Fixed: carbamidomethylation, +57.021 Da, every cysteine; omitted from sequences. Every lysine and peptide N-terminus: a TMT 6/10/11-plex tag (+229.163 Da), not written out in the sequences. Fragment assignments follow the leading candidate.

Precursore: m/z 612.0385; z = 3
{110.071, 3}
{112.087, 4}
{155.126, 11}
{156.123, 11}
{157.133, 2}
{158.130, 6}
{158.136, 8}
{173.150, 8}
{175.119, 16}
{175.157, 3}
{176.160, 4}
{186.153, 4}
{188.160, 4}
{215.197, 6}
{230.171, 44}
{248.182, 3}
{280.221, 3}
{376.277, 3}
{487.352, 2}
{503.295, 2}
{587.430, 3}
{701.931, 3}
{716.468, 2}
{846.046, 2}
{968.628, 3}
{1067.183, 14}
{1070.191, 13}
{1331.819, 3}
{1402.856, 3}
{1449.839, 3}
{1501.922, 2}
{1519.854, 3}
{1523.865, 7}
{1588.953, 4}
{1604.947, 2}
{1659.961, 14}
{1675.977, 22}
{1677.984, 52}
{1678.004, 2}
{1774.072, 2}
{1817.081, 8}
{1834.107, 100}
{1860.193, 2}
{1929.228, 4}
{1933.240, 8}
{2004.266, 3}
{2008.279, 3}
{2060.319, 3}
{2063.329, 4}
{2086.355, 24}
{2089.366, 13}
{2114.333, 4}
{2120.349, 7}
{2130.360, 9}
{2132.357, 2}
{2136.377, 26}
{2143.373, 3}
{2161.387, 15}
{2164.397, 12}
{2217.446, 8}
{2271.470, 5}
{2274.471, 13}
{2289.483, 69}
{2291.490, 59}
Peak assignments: 112.087 [imm. R-NH3]; 175.119 [y1]; 230.171 [tag ion]; 503.295 [y5]; 587.430 [b1]; 701.931 [b6(2+)]; 716.468 [b2]; 1331.819 [b5]; 1402.856 [b6]; 1501.922 [b7]; 1588.953 [b8]; 1834.107 [precursor]
Putative peptide: KEEKEAVSAR
Certainty: probable, 90%
Formula: C71[13C]12H143N18[15N]3O24 | Theoretical neutral mass: 1833.0928 Da | Mass error: +0.4 ppm | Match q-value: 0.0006 | Protein match: Cingulin-like protein 1 (CGNL1, Q0VF96) | Taxon: Homo sapiens | Order not shown by the fragments: E3-E5

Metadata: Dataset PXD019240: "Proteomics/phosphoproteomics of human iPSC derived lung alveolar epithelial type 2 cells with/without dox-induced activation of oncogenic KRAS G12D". The sample was sourced from Homo sapiens. Experimental condition: strain: iPSC line with NKX2-1 GFP and SFTPC tdTomato reporters; material: iPSC-derived alveolar epithelial type 2 cells; genotype: doxycycline-inducible KRAS G12D in AAVS1; extract: whole proteome; tmt mix: doxycycline vs vehicle. Enzymatic digestion was performed using trypsin. Data acquired on Q Exactive HF-X. Charge deconvolution was applied to those fragments whose charge was readable.